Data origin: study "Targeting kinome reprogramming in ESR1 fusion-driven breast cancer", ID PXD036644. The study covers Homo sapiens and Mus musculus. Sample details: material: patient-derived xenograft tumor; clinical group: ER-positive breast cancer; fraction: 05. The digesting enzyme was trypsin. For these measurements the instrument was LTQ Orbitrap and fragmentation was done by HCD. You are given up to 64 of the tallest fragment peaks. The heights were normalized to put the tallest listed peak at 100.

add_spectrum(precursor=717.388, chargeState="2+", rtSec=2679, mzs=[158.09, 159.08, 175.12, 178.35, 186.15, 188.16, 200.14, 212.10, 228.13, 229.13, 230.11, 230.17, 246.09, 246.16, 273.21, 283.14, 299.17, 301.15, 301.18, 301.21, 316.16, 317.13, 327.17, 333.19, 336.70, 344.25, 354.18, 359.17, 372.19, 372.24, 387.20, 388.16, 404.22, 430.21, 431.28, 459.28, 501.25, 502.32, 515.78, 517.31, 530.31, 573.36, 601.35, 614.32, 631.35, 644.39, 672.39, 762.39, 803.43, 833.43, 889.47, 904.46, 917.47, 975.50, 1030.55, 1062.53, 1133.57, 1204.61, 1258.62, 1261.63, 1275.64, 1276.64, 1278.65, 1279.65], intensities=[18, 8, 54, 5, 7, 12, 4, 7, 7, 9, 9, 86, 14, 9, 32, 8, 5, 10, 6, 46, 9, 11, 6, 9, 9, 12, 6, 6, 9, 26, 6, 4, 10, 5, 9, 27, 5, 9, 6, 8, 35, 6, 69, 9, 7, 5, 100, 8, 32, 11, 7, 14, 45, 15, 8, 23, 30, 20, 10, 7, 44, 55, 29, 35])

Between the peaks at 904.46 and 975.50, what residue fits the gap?
Gap 71.04: alanine (A), residue mass 71.04.

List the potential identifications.
[TMT6plex]-AASAAAMNLASAR (confident)

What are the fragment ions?
y1-NH3 158.09
int AS 159.08
y1 175.12
int NL-CO 200.14
int ASA-H2O 212.10
int NL 228.13
y2-NH3 229.13
int ASA 230.11
tag ion 230.17
int MN 246.09
y2 246.16
a1 273.21
int NLA 299.17
int ASAA 301.15
b1 301.21
y3-NH3 316.16
int AMN 317.13
y3 333.19
a2 344.25
int MNL 359.17
b2 372.24
y4-NH3 387.20
int AAMN 388.16
y4 404.22
int AMNL 430.21
a3 431.28
b3 459.28
a4 502.32
y5 517.31
b4 530.31
a5 573.36
b5 601.35
y6-NH3 614.32
y6 631.35
a6 644.39
b6 672.39
y7 762.39
b7 803.43
y8 833.43
a8 889.47
y9 904.46
b8 917.47
y10 975.50
b9 1030.55
y11 1062.53
y12 1133.57

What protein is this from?
Serine/arginine repetitive matrix protein 2 (SRRM2, Q9UQ35, Homo sapiens), residues 2234 to 2246; it is shared, with other genes numbering 1.

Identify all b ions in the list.
b1, b2, b3, b4, b5, b6, b7, b8 and b9.